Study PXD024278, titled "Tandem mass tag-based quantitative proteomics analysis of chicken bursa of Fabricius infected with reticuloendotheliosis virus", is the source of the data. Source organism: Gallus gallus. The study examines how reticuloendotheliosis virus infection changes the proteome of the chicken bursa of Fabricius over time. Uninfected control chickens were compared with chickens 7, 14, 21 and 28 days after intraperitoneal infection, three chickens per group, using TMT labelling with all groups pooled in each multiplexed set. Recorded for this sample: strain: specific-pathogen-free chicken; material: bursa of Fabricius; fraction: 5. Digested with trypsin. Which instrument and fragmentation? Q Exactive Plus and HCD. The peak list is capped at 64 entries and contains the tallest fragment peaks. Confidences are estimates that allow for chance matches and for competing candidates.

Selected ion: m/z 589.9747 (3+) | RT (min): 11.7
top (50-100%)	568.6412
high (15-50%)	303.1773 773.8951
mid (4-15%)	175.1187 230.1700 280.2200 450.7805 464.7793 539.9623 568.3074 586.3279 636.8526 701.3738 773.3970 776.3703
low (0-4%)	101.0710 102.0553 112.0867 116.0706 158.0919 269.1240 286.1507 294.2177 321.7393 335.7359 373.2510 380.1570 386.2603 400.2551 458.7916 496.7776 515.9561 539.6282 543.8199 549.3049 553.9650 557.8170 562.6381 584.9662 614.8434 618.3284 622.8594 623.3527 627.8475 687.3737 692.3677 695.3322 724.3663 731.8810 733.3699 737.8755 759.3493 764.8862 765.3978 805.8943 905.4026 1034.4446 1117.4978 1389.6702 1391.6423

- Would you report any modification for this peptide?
  Yes. On the peptide: a TMT 6/10/11-plex tag on the N-terminus, a TMT 6/10/11-plex tag on K1 and oxidation on M2.

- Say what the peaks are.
  - 175.1187: y1+ +R
- 303.1773: y2+ +Q
- 776.3703: y6+
- 905.4026: y7+ +E
- 1034.4446: y8+ +E
- 294.2177: b1++ +[TMT6plex]-K[TMT6plex]
- 496.7776: b4++ +M[Oxidation]EE
- 618.3284: b6++ +WG
- 733.3699: b8++ +TE
- 158.0919: y1-NH3+
- 286.1507: y2-NH3+
- 724.3663: b8-H2O++
- 568.6412: precursor-CH4SO+++
- 101.0710: Imm-Q
- 102.0553: Imm-E
- 112.0867: Imm-R-NH3
- 230.1700: intact tag

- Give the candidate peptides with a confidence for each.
  [TMT6plex]-K[TMT6plex]M[Oxidation]EEWGTEQR, probability 99%

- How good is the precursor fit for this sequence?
  Calculation gives m/z 589.9748, hence an error of -0.3 ppm.